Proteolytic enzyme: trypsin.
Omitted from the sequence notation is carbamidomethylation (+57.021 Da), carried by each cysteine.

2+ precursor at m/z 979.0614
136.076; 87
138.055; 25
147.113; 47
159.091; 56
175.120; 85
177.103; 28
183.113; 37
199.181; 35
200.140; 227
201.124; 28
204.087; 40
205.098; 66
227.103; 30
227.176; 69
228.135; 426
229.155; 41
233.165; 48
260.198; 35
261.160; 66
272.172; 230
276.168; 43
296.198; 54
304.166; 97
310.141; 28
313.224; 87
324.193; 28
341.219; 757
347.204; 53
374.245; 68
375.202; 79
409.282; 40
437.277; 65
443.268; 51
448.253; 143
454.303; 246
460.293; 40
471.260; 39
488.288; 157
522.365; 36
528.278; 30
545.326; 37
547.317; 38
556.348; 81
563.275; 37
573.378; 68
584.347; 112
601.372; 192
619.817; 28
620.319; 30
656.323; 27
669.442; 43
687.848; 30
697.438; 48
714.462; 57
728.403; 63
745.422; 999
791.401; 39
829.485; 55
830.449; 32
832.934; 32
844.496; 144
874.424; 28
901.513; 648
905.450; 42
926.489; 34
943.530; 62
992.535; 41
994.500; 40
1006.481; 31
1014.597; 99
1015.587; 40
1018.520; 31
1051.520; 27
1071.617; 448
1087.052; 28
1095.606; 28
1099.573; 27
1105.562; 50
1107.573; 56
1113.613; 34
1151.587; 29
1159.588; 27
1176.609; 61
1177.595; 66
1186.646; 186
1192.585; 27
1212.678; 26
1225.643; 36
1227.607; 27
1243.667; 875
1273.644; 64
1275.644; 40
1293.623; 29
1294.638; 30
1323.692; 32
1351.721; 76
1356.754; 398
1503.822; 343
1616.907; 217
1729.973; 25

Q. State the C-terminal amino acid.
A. Arginine, written R.

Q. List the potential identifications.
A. NLILFLGDGLGVPTVTATR
P(correct): 99%

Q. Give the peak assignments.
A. y1 = 175.120 | TV-18 internal = 183.113 | LI-28 internal = 199.181 | a2 = 200.140 | TV internal = 201.124 | LI internal = 227.176 | b2 = 228.135 | LF-28 internal = 233.165 | LF internal = 261.160 | y2 = 276.168 | a3 = 313.224 | b3-17 = 324.193 | b3 = 341.219 | y3 = 347.204 | ILF internal = 374.245 | b4-17 = 437.277 | y4 = 448.253 | b4 = 454.303 | y5 = 547.317 | a5 = 573.378 | b5-17 = 584.347 | b5 = 601.372 | b6 = 714.462 | y7 = 745.422 | y8 = 844.496 | y9 = 901.513 | b9 = 943.530 | y10 = 1014.597 | y11 = 1071.617 | y12 = 1186.646 | y13 = 1243.667 | y14 = 1356.754 | y15 = 1503.822 | y16 = 1616.907